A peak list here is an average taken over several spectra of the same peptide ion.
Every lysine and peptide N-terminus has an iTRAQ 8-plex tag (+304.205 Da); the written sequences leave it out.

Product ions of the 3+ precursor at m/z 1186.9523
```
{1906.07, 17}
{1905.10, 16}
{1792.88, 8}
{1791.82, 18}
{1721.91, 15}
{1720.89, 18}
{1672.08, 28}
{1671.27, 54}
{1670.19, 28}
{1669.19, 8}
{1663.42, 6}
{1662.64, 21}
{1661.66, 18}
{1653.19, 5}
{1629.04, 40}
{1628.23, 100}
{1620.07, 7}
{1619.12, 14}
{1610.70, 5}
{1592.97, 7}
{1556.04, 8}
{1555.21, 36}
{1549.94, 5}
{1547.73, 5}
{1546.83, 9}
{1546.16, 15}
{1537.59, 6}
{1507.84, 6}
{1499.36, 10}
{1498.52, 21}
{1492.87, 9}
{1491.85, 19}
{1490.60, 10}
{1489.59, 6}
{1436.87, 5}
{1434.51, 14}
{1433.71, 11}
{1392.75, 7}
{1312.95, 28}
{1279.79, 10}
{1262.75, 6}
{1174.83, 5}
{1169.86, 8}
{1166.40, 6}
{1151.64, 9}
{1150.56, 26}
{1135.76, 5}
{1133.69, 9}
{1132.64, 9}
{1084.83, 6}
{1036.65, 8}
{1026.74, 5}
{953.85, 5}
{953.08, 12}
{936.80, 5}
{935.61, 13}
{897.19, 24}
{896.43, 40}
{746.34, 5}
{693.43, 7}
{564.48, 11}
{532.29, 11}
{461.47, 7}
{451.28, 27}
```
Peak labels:
451.28 → y1 +K
564.48 → y2 +L
693.43 → y3 +E
935.61 → y5 +NQ
1036.65 → y6 +T
1150.56 → y7 +N
1279.79 → y8 +E
1507.84 → y10 +DL
1549.94 → y24^2
461.47 → b2 +GV
532.29 → b3 +A
1135.76 → b8
1491.85 → b11 +EQV
1592.97 → b12 +T
1720.89 → b13 +Q
1791.82 → b14 +A
896.43 → b14^2
1905.10 → b15 +L
953.08 → b15^2
1026.74 → b16^2 +F
1312.95 → b21^2
1433.71 → b23^2 +NQ
1498.52 → b24^2 +E
1555.21 → b25^2 +L
1132.64 → y7-H2O
936.80 → y5 iso1
1151.64 → y7 iso1
1492.87 → b11 iso1
1721.91 → b13 iso1
1792.88 → b14 iso1
1906.07 → b15 iso1
Match: GVAPTEFEEQVTQALFDLENTNQELK (confidence 99%)
Modifications: only the fixed ones
Molecular formula: C143[13C]14H248N38[15N]2O53
Matched intensity: 47%
Bonds covered: 16 of 25
Protein's organism: Arabidopsis thaliana
Order not shown by the fragments: G1-V2, P4-E8, E9-V11, D17-L18, N22-Q23

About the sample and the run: This one is from Arabidopsis thaliana. Fragmentation by CID. Low-resolution MS/MS; allow 0.5 m/z on fragment masses.